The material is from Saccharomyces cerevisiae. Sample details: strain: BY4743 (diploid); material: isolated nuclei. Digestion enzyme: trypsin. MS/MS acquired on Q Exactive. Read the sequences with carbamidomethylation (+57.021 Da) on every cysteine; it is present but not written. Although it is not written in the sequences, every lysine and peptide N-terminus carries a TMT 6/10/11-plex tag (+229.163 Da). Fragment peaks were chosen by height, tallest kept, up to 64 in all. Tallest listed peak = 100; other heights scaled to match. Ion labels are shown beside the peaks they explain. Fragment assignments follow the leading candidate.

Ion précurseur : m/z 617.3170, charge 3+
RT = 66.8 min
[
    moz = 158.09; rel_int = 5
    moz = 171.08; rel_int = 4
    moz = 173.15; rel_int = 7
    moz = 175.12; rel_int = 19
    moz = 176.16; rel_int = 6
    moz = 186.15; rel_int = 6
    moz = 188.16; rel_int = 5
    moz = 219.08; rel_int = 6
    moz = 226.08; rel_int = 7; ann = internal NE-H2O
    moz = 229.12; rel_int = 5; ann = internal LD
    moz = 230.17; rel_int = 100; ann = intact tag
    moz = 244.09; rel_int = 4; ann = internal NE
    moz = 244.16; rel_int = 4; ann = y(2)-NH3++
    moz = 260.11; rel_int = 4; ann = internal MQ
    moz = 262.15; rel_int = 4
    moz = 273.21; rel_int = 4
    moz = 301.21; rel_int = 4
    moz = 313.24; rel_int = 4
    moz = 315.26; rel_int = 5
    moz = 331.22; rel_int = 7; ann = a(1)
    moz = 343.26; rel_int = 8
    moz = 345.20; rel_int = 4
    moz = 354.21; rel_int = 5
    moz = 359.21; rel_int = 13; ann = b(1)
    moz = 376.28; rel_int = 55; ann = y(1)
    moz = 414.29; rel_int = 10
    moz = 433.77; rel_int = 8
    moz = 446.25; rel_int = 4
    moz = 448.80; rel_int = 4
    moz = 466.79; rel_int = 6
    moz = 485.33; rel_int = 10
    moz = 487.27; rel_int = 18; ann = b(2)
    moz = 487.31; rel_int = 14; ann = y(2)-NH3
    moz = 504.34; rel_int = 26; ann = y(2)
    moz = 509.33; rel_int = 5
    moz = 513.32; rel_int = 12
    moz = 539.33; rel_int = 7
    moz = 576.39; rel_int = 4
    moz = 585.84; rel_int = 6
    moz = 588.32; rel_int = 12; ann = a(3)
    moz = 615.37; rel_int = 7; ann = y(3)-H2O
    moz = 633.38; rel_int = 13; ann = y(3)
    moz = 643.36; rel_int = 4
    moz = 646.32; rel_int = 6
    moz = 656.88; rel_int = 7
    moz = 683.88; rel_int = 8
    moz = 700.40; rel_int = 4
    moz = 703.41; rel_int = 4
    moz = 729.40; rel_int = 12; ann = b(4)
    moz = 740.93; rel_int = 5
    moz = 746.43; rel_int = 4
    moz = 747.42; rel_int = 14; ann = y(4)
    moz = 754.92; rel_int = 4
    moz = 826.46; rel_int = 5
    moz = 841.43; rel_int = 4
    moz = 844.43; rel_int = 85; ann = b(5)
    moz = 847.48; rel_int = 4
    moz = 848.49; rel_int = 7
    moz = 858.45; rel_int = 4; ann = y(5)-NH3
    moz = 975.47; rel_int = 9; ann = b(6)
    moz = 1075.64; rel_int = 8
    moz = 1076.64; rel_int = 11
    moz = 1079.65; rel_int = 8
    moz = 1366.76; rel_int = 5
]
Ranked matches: {"EQELDMQNEQK": 0.99}
Chemical formula: C71[13C]8H130N18[15N]2O28S | Mass error: -0.1 ppm | Bonds covered: 9 of 10 | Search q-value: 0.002 | Source protein: U3 small nucleolar RNA-associated protein 6 (UTP6, Q02354) | Location: 210-220 | Taxon: Saccharomyces cerevisiae | Precursor neutral mass: 1848.929 Da | Order not fixed by the main ion series: E3-L4